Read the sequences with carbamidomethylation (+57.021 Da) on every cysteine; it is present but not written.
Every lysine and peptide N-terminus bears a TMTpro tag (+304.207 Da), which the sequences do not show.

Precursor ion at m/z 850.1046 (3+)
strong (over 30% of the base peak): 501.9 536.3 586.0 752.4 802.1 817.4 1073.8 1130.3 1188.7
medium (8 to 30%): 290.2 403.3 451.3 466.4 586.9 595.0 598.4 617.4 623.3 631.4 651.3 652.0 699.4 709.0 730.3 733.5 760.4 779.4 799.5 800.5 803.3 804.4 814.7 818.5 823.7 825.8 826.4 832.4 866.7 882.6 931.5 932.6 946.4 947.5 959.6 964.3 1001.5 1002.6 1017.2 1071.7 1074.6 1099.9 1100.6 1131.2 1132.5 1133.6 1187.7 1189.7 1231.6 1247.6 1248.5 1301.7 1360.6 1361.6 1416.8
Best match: IAQWQASVLDWEGEDILDR
Match probability: 0.99
Mods: only the fixed ones
Calculated monoisotopic mass: 2547.2930 Da
Backbone bonds with an ion: 15 of 18
From protein: Rho guanine nucleotide exchange factor 9 (ARHGEF9, O43307)
Position in protein: 297-315
Protein's organism: Homo sapiens
Peak assignments: {"y2": 290.2, "y3": 403.3, "b6++": 501.9, "b3": 617.4, "y5": 631.4, "b9++": 651.3, "b10++": 709.0, "y12++": 730.3, "y6": 760.4, "y14-H2O++ or y7-NH3": 800.5, "b11++": 802.1, "y7": 817.4, "y7 isotope": 818.5, "b12++": 866.7, "b5": 931.5, "y8": 946.4, "y8 isotope": 947.5, "b14++": 959.6, "b6": 1002.6, "b15++": 1017.2, "b7-H2O": 1071.7, "b16++": 1073.8, "b17++": 1130.3, "y9": 1132.5, "y9 isotope": 1133.6, "b18++": 1187.7, "b8": 1188.7, "b8 isotope": 1189.7, "y10": 1247.6, "y10 isotope": 1248.5, "b9": 1301.7, "y11": 1360.6, "y11 isotope": 1361.6, "b10": 1416.8}

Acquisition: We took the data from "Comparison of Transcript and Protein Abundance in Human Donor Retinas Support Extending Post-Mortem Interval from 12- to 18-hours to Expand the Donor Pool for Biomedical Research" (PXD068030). Origin (species): Homo sapiens. Experimental condition: material: retina (macular punch inferior to fovea); mixed in multiplex: post-mortem interval 12 h and 18 h, 7 donors; fraction: high pH fraction 26% acetonitrile. The digestion used trypsin. Mass spectrometer Orbitrap Eclipse, fragmentation CID. Expect fragment mass errors of up to 0.5 m/z.